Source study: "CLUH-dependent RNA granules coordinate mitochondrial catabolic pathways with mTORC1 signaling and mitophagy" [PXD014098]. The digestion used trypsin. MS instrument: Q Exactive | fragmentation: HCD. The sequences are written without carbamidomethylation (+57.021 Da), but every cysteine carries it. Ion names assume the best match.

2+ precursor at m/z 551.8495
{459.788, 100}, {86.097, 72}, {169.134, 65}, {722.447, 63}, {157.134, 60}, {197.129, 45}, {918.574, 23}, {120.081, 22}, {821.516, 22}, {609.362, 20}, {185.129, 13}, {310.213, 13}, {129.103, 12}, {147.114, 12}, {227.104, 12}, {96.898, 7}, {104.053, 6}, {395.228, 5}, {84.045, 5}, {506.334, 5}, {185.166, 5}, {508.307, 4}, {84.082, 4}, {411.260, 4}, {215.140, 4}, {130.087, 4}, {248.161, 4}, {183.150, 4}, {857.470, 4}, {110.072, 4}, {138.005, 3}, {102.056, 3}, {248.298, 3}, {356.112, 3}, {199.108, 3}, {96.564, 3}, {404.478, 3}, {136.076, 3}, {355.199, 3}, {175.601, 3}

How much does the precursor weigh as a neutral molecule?
With 1.00728 as the proton mass, (m/z − 1.00728) × 2 = 1101.684 Da.

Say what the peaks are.
84.082 K-NH3 immonium, 86.097 L/I immonium, 120.081 F immonium, 129.103 y1-H2O+, 130.087 y1-NH3+, 147.114 y1+, 157.134 a2+, 169.134 int PV-CO, 185.129 b2+, 197.129 int PV, 215.140 int LT, 248.161 y2+, 310.213 int LPV, 395.228 y3+, 411.260 y7++, 459.788 y8++, 609.362 y5+, 722.447 y6+, 821.516 y7+, 918.574 y8+

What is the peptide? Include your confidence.
ALPVLTLFTK, secure, 99%

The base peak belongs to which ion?
m/z 459.788 is assigned as y8++, that is, the last 8 residues (PVLTLFTK), charge 2+.

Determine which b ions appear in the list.
b2.

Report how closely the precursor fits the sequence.
+4.2 ppm, based on a calculated m/z of 551.8472.

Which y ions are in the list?
y1, y2, y3, y5, y6, y7 and y8.